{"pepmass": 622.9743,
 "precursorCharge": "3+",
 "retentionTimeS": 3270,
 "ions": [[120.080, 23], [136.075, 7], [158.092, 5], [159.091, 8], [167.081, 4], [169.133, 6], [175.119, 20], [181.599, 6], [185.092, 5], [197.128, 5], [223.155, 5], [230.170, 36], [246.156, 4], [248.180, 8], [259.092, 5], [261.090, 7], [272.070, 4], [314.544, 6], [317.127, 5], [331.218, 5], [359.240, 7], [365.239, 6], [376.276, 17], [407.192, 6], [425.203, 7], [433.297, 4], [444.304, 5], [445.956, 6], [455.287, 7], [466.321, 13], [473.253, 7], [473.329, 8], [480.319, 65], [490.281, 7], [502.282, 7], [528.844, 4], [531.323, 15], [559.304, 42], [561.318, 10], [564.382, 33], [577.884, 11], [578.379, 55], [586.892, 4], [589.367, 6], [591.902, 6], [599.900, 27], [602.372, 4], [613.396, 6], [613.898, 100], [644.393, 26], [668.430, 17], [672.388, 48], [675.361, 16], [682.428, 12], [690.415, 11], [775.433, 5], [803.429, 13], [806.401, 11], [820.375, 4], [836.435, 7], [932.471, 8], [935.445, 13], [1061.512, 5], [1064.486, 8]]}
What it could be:
  [TMT6plex]-GTGGGLMEEMNAMLAR	very strong, 99%
Theoretical neutral mass: 1865.9001 Da | Explained intensity: 35% | Cleavages seen: 12 of 15 | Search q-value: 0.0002 | Measured neutral mass: 1865.901 Da | Order taken from the database: G1-G4
Fragment annotation:
b_6 672.388
b_5 559.304
intact tag 230.170
a_6 644.393
y_1 175.119
y_6 675.361
b_7 803.429
y_8 935.445
y_7 806.401
y_5 561.318
y_9 1064.486
b_8 932.471
y_4 490.281
y_3 359.240
y_4-17 473.253
b_4 502.282
int(MNA) 317.127
b_9 1061.512
y_1-17 158.092
a_7 775.433
y_2 246.156

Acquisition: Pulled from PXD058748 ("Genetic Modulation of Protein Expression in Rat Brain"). The analysed material came from Rattus norvegicus. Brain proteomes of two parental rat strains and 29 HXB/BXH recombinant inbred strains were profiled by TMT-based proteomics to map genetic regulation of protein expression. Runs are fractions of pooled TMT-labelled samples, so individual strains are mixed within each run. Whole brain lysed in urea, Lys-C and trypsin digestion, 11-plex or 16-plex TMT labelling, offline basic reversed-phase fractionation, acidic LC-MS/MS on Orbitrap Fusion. Conditions of this sample: material: whole brain. Proteolysis was carried out with trypsin. Spectra were recorded on Orbitrap Fusion using HCD fragmentation.